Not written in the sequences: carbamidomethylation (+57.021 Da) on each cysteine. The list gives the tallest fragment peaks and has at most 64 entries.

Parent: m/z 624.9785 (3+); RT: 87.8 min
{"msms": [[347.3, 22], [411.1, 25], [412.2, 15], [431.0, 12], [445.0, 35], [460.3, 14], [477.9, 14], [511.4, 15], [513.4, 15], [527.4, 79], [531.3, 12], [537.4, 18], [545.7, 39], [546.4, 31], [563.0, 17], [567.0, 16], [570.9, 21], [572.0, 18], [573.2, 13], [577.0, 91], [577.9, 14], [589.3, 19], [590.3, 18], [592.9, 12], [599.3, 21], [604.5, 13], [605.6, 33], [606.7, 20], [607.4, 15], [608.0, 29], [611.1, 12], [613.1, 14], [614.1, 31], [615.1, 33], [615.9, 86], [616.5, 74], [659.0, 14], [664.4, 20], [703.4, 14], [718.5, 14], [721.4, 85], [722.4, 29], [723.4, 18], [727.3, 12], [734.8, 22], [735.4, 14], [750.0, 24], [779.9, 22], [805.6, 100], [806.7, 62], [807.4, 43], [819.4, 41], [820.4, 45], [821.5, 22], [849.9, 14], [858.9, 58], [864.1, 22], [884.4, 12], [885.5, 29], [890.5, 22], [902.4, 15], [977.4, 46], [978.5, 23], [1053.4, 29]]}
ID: VMN(+0.98)GHVPFAVVGSSDEVK
Estimated confidence: medium
Fragment ions:
664.4 y6
721.4 y7
820.4 y8
460.3 y9++
477.9 b9++
1053.4 b10
527.4 b10++
577.0 b11++
605.6 b12++
750.0 b15++
864.1 b17++
722.4 y7 isotope
821.5 y8 isotope

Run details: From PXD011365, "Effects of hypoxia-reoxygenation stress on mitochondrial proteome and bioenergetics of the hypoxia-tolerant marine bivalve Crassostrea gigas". Material from Magallana gigas was analysed. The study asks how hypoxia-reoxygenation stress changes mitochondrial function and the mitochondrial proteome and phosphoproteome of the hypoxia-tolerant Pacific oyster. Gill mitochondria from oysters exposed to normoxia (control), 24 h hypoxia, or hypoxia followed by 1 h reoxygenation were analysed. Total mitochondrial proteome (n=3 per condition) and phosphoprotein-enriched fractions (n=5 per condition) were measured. Experimental condition: material: gill mitochondria; extract: phosphoprotein-enriched mitochondrial proteins. Protein cleavage by trypsin. The method of fragmentation was CID. Fragment tolerance: 0.5 m/z.